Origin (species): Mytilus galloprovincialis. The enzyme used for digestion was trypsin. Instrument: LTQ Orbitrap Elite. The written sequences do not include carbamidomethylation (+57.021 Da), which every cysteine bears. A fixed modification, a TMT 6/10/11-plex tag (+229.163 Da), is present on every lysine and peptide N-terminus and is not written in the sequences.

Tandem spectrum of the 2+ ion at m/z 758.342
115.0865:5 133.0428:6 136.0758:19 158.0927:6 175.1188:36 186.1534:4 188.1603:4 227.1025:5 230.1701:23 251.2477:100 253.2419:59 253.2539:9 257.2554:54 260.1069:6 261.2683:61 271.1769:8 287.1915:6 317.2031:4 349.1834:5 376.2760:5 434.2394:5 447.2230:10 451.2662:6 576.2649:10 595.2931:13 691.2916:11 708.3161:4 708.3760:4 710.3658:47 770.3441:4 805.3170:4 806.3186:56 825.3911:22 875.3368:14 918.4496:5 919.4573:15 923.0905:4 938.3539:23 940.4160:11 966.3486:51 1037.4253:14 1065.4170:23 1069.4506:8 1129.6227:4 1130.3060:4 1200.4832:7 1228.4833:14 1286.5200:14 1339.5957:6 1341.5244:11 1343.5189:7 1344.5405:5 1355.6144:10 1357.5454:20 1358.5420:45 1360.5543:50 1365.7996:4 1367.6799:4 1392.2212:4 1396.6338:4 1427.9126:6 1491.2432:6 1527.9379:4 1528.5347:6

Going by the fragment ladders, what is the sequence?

The precursor's neutral mass is 1514.669 Da, given m/z 758.342 and charge 2+.

y series | from C-terminus | start H2O + H+ (19.018):
y1 175.1188: +156.1010 = R
y3 451.2662: +276.1474 = a gap (could be L/I + Y, in either order)
y5 710.3658: +259.0996 = a gap (could be C(+57.02) + V, or M + Q, in either order)
y6 825.3911: +115.0253 = D
y7 940.4160: +115.0249 = D
From the last y ion to the intact peptide (MH+): 575.26 = a gap (could be C(+57.02) + W, after taking off the terminal +229.16, in either order)

Starting from a proton (1.007), the b series reads from the N-terminus:
b1 287.1915: +286.1842 = G with the terminal +229.16
b2 447.2230: +160.0315 = C(+57.02)
b3 576.2649: +129.0419 = E
b4 691.2916: +115.0267 = D
b5 806.3186: +115.0270 = D
b6 966.3486: +160.0300 = C(+57.02)
b7 1065.4170: +99.0684 = V
b8 1228.4833: +163.0663 = Y
From the final b ion to the whole peptide (MH+ minus water): 269.18 = a gap (could be L/I + R, in either order)

The complement of y 175.1188 lies 113.08 from b 1228.4833: L/I

The spectrum is assigned to GCEDDCVYLR, calculated mass 1514.670 Da. The masses do not tell L from I, so that choice is not read from the ladders.

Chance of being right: 99%
Explained peaks: y1 175.1188, y3 451.2662, y5 710.3658, y6 825.3911, y7 940.4160, b1 287.1915, b2 447.2230, b3 576.2649, b4 691.2916, b5 806.3186, b6 966.3486, b7 1065.4170, b8 1228.4833, y1-NH3 158.0927, y2-NH3 271.1769, y3-NH3 434.2394, a6 938.3539, a7 1037.4253, a8 1200.4832, imm. C(cam) 133.0428, imm. Y 136.0758, tag ion 230.1701